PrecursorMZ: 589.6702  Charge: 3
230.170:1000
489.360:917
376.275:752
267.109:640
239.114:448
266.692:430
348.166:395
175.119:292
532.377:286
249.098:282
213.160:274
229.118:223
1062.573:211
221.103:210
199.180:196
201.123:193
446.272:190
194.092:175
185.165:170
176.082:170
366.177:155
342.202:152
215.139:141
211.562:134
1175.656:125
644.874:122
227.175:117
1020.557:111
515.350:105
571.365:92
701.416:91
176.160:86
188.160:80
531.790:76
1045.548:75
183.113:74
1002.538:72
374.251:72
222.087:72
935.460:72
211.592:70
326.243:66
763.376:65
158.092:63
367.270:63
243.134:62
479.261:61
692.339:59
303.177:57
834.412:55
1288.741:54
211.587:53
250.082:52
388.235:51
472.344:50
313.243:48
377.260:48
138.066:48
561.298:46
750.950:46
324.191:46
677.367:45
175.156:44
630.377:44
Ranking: {"HEVLLISAEQDK(+229.16)R": "99%"}
Modified residues: a TMT 6/10/11-plex tag on K12; Chemical formula: C74[13C]4H132N21[15N]O24; Precursor mass error: -0.1 ppm; Cleavages seen: 8 of 12; Protein: Vigilin (Hdlbp, Q8VDJ3); Protein positions: 210-222; Organism: Mus musculus; Measured neutral mass: 1765.989 Da
Fragment assignments: {"y1-17": 158.092, "y1": 175.119, "intact tag": 230.170, "a2": 239.114, "b2-18": 249.098, "y2(2+)": 266.692, "b2": 267.109, "EVL-18 internal": 324.191, "VLL internal": 326.243, "EVL internal": 342.202, "b3-18": 348.166, "b3": 366.177, "y4(2+)": 388.235, "b4": 479.261, "y2-17": 515.350, "y7(2+)": 531.790, "y2": 532.377, "y3-17": 630.377, "y9(2+)": 644.874, "y10(2+)": 701.416, "y11(2+)": 750.950, "y7-17": 1045.548, "y7": 1062.573, "y8": 1175.656, "y9": 1288.741}

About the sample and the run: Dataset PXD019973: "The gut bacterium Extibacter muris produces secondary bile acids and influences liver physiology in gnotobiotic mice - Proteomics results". Organism of origin: Mus musculus. Experimental condition: material: liver. Enzyme used for proteolysis: trypsin. Analysis was carried out on Q Exactive HF.